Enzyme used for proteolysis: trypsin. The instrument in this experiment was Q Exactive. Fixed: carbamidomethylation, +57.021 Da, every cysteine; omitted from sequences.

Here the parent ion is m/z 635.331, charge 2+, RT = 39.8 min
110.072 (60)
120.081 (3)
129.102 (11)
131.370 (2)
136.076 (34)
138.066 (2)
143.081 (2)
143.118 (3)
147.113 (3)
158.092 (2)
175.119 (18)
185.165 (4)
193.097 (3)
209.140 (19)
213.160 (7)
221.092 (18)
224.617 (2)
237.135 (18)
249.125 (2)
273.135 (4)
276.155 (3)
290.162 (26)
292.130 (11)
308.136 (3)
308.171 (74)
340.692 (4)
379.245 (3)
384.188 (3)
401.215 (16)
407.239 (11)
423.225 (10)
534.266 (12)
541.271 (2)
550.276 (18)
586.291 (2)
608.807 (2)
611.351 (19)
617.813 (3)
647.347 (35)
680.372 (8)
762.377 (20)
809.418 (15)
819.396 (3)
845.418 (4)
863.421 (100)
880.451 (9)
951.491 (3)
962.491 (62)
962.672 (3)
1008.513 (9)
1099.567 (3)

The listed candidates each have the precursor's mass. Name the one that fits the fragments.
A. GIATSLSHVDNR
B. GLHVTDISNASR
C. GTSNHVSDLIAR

Which one? B, GLHVTDISNASR. Per candidate, the matched b and y ions number 3 for A, 10 for B and 1 for C.

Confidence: 99%
Labelled peaks: 175.12 = y1, 534.27 = y5, 647.35 = y6, 762.38 = y7, 863.42 = y8, 962.49 = y9, 550.28 = y10^2, 308.17 = b3, 407.24 = b4, 1008.51 = b10, 158.09 = y1-17, 845.42 = y8-18, 541.27 = y10-18^2, 290.16 = b3-18, 143.12 = a2, 379.25 = a4, 209.14 = internal HV-28, 237.14 = internal HV, 110.07 = imm. H